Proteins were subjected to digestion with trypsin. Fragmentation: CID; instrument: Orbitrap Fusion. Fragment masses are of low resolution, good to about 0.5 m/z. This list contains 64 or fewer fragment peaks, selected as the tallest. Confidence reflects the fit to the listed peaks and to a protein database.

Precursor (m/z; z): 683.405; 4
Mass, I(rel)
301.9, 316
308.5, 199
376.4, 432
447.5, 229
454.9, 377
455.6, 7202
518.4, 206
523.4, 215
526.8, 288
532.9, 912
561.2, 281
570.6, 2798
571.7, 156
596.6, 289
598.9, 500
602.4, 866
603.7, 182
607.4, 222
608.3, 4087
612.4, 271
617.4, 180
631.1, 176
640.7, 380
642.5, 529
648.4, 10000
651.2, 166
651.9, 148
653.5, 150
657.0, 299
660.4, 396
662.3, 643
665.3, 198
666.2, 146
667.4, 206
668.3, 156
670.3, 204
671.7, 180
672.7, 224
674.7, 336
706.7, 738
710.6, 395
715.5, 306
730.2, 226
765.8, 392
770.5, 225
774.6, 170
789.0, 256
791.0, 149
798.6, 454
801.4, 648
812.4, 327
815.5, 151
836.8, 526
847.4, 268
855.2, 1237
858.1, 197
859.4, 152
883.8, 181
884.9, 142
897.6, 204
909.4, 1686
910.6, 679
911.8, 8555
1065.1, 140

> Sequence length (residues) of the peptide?
It has 18 residues.

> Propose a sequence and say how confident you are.
[+229.1629]-SK[+229.1629]LEESQPTHLIPPLPEK[+229.1629] (confident, 99%)

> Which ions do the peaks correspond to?
  376.4 y1
  455.6 y6 2+
  532.9 b10 3+
  570.6 b11 3+
  602.4 y3
  608.3 b12 3+
  715.5 y4
  730.2 b9 2+
  798.6 b10 2+
  812.4 y5
  855.2 b11 2+
  909.4 y6
  910.6 y6 isotope
  911.8 b12 2+